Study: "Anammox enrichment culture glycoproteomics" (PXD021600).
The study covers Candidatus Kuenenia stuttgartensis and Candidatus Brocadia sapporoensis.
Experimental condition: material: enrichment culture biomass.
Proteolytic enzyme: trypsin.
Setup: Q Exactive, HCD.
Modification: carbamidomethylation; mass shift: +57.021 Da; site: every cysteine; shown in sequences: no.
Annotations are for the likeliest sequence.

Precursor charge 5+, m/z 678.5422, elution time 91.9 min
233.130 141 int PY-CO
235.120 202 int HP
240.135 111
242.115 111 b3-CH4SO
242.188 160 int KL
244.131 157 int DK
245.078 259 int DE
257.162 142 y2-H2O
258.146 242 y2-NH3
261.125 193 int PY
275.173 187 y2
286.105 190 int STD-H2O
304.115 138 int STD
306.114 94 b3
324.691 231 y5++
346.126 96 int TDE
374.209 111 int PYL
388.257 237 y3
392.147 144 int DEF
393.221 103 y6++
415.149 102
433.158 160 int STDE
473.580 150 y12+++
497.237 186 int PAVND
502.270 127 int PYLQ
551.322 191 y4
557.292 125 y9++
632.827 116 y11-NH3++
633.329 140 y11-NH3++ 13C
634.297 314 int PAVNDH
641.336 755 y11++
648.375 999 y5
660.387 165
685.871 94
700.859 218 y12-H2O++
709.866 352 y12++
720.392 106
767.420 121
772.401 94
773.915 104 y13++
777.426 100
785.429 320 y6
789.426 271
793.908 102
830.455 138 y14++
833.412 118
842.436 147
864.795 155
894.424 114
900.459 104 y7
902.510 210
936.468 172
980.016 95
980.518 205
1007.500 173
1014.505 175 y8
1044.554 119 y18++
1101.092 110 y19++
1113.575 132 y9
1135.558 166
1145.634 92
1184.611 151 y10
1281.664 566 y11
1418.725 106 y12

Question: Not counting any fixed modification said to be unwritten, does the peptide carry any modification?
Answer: Reportable modification: yes; oxidation on M2.

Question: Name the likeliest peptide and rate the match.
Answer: AM(ox)STDEFFDKLEAEVLKHPAVNDHPYLQK (confident, 99%)